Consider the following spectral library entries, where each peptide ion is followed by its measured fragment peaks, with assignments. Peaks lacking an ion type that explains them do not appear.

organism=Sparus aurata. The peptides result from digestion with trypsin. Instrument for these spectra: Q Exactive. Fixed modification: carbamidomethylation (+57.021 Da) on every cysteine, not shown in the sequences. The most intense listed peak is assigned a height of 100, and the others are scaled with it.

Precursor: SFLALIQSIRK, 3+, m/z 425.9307
[120.0809]=56 (imm(F)),
[157.1335]=31 (LA-CO internal),
[185.1283]=27 (LA internal),
[207.1125]=100 (a2),
[235.1079]=11 (b2),
[372.7388]=13 (y6++),
[464.8000]=9 (y8++),
[503.3288]=28 (y4),
[631.3887]=56 (y5),
[744.4731]=36 (y6),
[857.5568]=12 (y7),
[928.5872]=12 (y8)
Estimated probability: 0.99

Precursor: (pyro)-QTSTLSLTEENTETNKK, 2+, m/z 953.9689
[213.0867]=16 (b2),
[383.1550]=100 (b4-H2O),
[401.1656]=49 (b4),
[496.2392]=33 (b5-H2O),
[514.2510]=24 (b5),
[583.2702]=30 (b6-H2O),
[697.3446]=22 (y12++),
[720.3886]=29 (y6),
[963.4688]=17 (y8),
[1074.5015]=59 (y9-H2O),
[1092.5160]=23 (y9),
[1193.5634]=51 (y10),
[1306.6434]=43 (y11),
[1393.6794]=51 (y12)
Estimated probability: 0.99